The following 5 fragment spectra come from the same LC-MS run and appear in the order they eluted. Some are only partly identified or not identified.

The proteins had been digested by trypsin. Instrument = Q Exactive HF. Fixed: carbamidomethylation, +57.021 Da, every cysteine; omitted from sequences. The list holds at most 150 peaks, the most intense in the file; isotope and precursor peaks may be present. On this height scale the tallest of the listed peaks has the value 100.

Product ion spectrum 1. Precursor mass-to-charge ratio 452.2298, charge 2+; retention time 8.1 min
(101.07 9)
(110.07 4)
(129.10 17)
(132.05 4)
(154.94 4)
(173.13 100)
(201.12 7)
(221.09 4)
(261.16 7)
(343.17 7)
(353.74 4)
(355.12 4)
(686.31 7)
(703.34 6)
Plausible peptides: {"TVQNEANK": "50%", "anything else": "50%"}
Peak annotations: [(101.07, "Q immonium"), (129.10, "y1-H2O"), (173.13, "a2"), (201.12, "b2"), (261.16, "y2"), (343.17, "y6-H2O 2+"), (686.31, "y6-NH3"), (703.34, "y6")]

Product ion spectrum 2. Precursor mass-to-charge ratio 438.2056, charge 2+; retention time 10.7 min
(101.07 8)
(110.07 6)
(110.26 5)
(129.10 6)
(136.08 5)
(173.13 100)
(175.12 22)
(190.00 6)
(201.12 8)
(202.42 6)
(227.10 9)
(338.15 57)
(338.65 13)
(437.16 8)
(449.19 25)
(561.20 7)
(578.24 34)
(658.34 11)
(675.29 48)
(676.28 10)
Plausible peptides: {"TVPENCR": "75%", "LSPDQCR": "20%"}
Different peptides fit this precursor.
Peak annotations, taking the likeliest candidate: [(173.13, "a2"), (175.12, "y1"), (201.12, "b2"), (227.10, "internal-PE"), (338.15, "y5 2+"), (338.65, "y5 2+ iso1"), (449.19, "y3"), (561.20, "y4-NH3"), (578.24, "y4"), (675.29, "y5"), (676.28, "y5 iso1")]

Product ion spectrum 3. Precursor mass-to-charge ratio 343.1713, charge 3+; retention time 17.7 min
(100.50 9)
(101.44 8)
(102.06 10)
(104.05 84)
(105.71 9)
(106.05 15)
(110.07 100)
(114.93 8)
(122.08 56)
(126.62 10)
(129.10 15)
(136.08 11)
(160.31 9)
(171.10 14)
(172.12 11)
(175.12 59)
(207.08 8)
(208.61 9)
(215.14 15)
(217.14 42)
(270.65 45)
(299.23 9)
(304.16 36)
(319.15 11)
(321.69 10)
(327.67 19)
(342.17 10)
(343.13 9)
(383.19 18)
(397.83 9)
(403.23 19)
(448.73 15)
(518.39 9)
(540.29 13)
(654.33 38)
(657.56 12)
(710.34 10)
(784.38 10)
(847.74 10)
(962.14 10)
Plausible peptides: {"MLENHVER": "99%"}
Modified residues: none; Cleavage: one end was not made by the enzyme
Peak annotations: [(102.06, "E immonium"), (104.05, "M immonium"), (110.07, "H immonium"), (175.12, "y1"), (217.14, "a2"), (270.65, "y4 2+"), (304.16, "y2"), (319.15, "y5-NH3 2+"), (327.67, "y5 2+"), (383.19, "y6-H2O 2+"), (403.23, "y3"), (448.73, "y7 2+"), (540.29, "y4"), (654.33, "y5")]

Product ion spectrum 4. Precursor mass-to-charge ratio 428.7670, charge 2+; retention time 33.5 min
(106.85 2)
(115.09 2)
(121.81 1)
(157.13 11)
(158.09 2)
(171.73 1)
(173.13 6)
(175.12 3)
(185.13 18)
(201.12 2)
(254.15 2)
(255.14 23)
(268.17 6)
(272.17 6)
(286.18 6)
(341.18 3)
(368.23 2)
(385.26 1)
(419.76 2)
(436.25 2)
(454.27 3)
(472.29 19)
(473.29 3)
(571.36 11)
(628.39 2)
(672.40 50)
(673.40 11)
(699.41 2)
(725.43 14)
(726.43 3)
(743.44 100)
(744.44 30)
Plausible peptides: {"LASILPSR": "35%", "LAARLEAL": "35%", "anything else": "30%"}
Different peptides fit this precursor.
Peak annotations, taking the likeliest candidate: [(157.13, "a2"), (158.09, "y1-NH3"), (173.13, "internal-SI-CO"), (175.12, "y1"), (185.13, "b2"), (201.12, "internal-SI"), (254.15, "b3-H2O"), (472.29, "y4"), (473.29, "y4 iso1"), (672.40, "y6"), (725.43, "y7-H2O"), (726.43, "y7-H2O iso1"), (743.44, "y7"), (744.44, "y7 iso1")]

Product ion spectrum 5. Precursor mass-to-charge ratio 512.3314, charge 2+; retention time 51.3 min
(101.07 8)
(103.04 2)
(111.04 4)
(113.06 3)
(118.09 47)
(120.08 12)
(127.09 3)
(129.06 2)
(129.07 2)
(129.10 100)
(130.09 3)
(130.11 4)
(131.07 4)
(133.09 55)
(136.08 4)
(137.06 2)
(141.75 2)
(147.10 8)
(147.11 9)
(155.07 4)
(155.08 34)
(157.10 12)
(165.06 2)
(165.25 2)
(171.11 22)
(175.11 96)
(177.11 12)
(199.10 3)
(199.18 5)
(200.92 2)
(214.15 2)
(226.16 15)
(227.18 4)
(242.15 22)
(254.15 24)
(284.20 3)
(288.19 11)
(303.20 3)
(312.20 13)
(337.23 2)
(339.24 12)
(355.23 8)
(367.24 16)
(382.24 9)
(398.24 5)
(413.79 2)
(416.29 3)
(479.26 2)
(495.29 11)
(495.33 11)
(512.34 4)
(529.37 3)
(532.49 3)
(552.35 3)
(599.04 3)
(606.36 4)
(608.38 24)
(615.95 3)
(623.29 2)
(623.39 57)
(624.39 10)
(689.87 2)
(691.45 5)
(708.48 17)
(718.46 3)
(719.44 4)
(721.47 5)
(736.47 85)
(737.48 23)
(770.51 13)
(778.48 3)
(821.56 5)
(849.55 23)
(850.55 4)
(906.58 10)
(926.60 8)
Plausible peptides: {"PGVIQILGVK": "99%"}
Modified residues: none
Peak annotations: [(101.07, "Q immonium"), (127.09, "a2"), (129.10, "y1-H2O"), (130.09, "y1-NH3"), (130.11, "y1-H2O iso1"), (147.11, "y1"), (155.08, "b2"), (226.16, "a3"), (254.15, "b3"), (303.20, "y3"), (339.24, "a4"), (367.24, "b4"), (416.29, "y4"), (495.29, "b5"), (529.37, "y5"), (608.38, "b6"), (721.47, "b7"), (770.51, "y7"), (778.48, "b8"), (926.60, "y9")]